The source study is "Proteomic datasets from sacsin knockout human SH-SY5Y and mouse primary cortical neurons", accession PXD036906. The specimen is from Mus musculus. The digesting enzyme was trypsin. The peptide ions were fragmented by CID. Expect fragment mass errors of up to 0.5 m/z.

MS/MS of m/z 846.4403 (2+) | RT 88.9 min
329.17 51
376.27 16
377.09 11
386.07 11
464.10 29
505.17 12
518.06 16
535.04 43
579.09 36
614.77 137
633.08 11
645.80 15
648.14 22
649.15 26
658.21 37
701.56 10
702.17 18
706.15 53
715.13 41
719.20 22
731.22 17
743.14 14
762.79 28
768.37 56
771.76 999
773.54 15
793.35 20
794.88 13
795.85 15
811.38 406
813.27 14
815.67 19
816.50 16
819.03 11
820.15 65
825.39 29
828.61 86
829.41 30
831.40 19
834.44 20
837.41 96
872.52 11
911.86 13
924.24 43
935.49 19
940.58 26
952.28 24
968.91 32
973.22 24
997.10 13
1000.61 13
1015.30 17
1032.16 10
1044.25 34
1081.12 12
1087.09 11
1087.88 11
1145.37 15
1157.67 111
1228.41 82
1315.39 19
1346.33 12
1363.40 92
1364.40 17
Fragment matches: 464.10 -> y4; 535.04 -> y5; 648.14 -> y6; 719.20 -> y7; 1363.40 -> y13; 329.17 -> b1; 973.22 -> b7; 1044.25 -> b8; 1157.67 -> b9; 1228.41 -> b10; 715.13 -> a5; 837.41 -> p-H2O²⁺; 1364.40 -> y13 iso1
Best match: (+229.16)-VPSTETEALASNLM
Match confidence: 0.99
Mods: a TMT 6/10/11-plex tag on the N-terminus
Molecular formula: C69[13C]4H123N16[15N]O26S
Calculated mass: 1690.8650 Da
Error: +0.6 ppm
Explained intensity: 20%
Bonds covered: 5 of 13
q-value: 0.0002
Species: Mus musculus
Precursor neutral mass: 1690.866 Da